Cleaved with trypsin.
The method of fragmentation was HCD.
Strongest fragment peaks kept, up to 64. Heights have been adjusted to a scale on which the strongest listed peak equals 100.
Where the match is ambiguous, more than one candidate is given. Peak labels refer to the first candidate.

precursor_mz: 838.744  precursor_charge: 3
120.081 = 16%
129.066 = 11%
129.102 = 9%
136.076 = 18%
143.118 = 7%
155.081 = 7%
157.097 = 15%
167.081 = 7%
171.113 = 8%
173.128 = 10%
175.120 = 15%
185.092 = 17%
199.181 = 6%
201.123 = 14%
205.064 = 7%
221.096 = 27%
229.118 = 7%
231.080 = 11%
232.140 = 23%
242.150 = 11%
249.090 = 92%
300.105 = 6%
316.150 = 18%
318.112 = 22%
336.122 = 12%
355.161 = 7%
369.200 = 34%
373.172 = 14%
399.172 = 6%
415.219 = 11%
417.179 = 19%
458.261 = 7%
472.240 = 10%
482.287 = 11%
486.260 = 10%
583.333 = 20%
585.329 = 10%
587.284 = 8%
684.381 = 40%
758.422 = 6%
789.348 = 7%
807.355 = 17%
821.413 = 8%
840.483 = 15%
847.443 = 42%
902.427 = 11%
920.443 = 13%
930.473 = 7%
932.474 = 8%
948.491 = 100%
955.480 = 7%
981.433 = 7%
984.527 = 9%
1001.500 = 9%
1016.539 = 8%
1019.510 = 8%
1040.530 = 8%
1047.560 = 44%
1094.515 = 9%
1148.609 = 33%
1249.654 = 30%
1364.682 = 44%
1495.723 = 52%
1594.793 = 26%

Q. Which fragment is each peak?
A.
y1: 175.120
y2: 232.140
y3: 369.200
y4: 482.287
y5: 583.333
y6: 684.381
y7: 847.443
y8: 948.491
y9: 1047.560
y10: 1148.609
y11: 1249.654
y12: 1364.682
y13: 1495.723
y14: 1594.793
y17++: 955.480
y19++: 1040.530
b2: 249.090
b3: 336.122
b8: 807.355
b9: 920.443
b10: 1019.510
y7-H2O++: 415.219
y8-H2O: 930.473
b2-CH4SO: 185.092
b2-H2O: 231.080
b3-H2O: 318.112
b4-H2O: 417.179
b6-H2O: 587.284
b8-H2O: 789.348
b9-H2O: 902.427
b10-H2O: 1001.500
a2: 221.096
internal VG-CO: 129.102
internal GL-CO: 143.118
internal VG: 157.097
internal GL: 171.113
internal LS-CO: 173.128
internal LS: 201.123
internal DI: 229.118
internal LSD: 316.150
internal GLSD: 373.172
immonium Y: 136.076

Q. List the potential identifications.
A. M[Oxidation]TSVGLSDIVMDTTVTYTTIHGR
Estimated confidence: 0.99

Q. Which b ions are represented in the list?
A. b2, b3, b8, b9 and b10.

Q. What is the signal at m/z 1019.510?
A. You are looking at b10 at m/z 1019.510, which corresponds to the first 10 residues (MTSVGLSDIV), charge 1+.

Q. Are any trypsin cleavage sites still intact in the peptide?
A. It has none.